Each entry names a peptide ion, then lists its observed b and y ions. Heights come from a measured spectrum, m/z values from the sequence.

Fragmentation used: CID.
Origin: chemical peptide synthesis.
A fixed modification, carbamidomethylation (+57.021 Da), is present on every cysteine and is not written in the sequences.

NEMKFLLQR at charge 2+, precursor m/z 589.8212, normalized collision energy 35
mz=175.12 int=24 y1
mz=244.09 int=176 b2
mz=252.12 int=3 b4^2
mz=265.18 int=1 y4^2
mz=303.18 int=71 y2
mz=325.65 int=1 b5^2
mz=375.13 int=221 b3
mz=382.19 int=5 b6^2
mz=402.76 int=46 y6^2
mz=416.26 int=190 y3
mz=438.74 int=1 b7^2
mz=468.28 int=529 y7^2
mz=502.77 int=15 b8^2
mz=503.23 int=31 b4
mz=529.35 int=340 y4
mz=532.80 int=57 y8^2
mz=650.30 int=82 b5
mz=676.41 int=1000 y5
mz=763.38 int=54 b6
mz=804.51 int=466 y6
mz=876.46 int=36 b7
mz=935.55 int=289 y7
mz=1004.52 int=27 b8
mz=1064.59 int=4 y8

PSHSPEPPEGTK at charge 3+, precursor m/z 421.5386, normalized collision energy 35
mz=147.11 int=31 y1
mz=153.09 int=2 y3^2
mz=185.09 int=24 b2
mz=205.10 int=19 b4^2
mz=248.16 int=11 y2
mz=253.62 int=41 b5^2
mz=266.14 int=27 y5^2
mz=305.18 int=93 y3
mz=314.67 int=1000 y6^2
mz=318.14 int=604 b6^2
mz=322.15 int=44 b3
mz=366.67 int=210 b7^2
mz=379.19 int=37 y7^2
mz=409.18 int=692 b4
mz=415.20 int=853 b8^2
mz=427.72 int=32 y8^2
mz=434.22 int=33 y4
mz=471.23 int=242 y9^2
mz=479.72 int=75 b9^2
mz=506.24 int=536 b5
mz=531.28 int=307 y5
mz=539.76 int=43 y10^2
mz=558.75 int=78 b11^2
mz=583.28 int=44 y11^2
mz=628.33 int=601 y6
mz=635.28 int=182 b6
mz=732.33 int=5 b7
mz=757.37 int=13 y7
mz=829.38 int=1 b8
mz=854.43 int=10 y8
mz=941.46 int=4 y9
mz=958.43 int=1 b9
mz=1116.50 int=1 b11

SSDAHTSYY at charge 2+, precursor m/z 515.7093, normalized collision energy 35
mz=175.07 int=38 b2
mz=182.08 int=431 y1
mz=290.10 int=13 b3
mz=300.12 int=2 b6^2
mz=345.14 int=185 y2
mz=361.14 int=7 b4
mz=371.16 int=1 y6^2
mz=425.17 int=79 b8^2
mz=428.68 int=10 y7^2
mz=432.18 int=11 y3
mz=472.19 int=17 y8^2
mz=498.19 int=179 b5
mz=533.22 int=31 y4
mz=599.24 int=33 b6
mz=670.28 int=25 y5
mz=686.27 int=166 b7
mz=741.32 int=39 y6
mz=849.34 int=1000 b8
mz=856.35 int=172 y7
mz=943.38 int=12 y8

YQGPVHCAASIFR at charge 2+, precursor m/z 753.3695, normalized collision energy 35
mz=292.13 int=45 b2
mz=322.19 int=39 y2
mz=341.67 int=11 b6^2
mz=349.15 int=30 b3
mz=435.27 int=71 y3
mz=446.20 int=16 b4
mz=457.20 int=21 b8^2
mz=481.24 int=231 y8^2
mz=522.30 int=187 y4
mz=536.24 int=61 b10^2
mz=545.27 int=44 b5
mz=579.30 int=119 y10^2
mz=593.34 int=295 y5
mz=607.81 int=1000 y11^2
mz=664.38 int=232 y6
mz=666.31 int=33 b12^2
mz=671.84 int=37 y12^2
mz=682.33 int=164 b6
mz=824.41 int=462 y7
mz=842.36 int=49 b7
mz=913.40 int=279 b8
mz=961.47 int=449 y8
mz=984.44 int=52 b9
mz=1060.54 int=37 y9
mz=1071.47 int=27 b10
mz=1157.59 int=121 y10
mz=1184.55 int=48 b11
mz=1214.61 int=308 y11
mz=1331.62 int=52 b12
mz=1342.67 int=2 y12